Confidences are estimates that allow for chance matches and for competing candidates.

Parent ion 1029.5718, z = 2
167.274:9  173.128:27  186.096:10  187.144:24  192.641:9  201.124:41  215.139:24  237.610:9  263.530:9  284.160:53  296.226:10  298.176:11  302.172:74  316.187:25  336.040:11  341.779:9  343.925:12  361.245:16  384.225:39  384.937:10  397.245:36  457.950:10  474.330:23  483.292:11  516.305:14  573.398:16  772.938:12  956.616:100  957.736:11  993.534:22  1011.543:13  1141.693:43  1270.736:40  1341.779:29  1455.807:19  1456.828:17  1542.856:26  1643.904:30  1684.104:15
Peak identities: y3 +TIK = 361.245; y4 +L = 474.330; y5 +V = 573.398; y8 +PTK(cam) = 956.616; y10 +GQ = 1141.693; y11 +E = 1270.736; y12 +A = 1341.779; y13 +N = 1455.807; y14 +S = 1542.856; y15 +T = 1643.904; b2 +TV = 201.124; b3 +T = 302.172; b5 +IT = 516.305; b3-H2O = 284.160; b4-H2O = 397.245; a2 = 173.128; int TI-CO = 187.144; int TI = 215.139; int TIT-H2O = 298.176; int TIT = 316.187; int PTK(cam) = 384.225; int PTK(cam)V = 483.292
Sequence: TVTITSNAEGQPTK(cam)VLTIK - 70%
Observed mass: 2057.129 Da

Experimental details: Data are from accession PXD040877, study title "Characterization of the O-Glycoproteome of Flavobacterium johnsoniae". Sample origin: Flavobacterium johnsoniae UW101. Experimental condition: strain: UW101; extract: SDS-PAGE gel bands, trypsin digest. The peptides result from digestion with trypsin. Instrument: Orbitrap Fusion Lumos.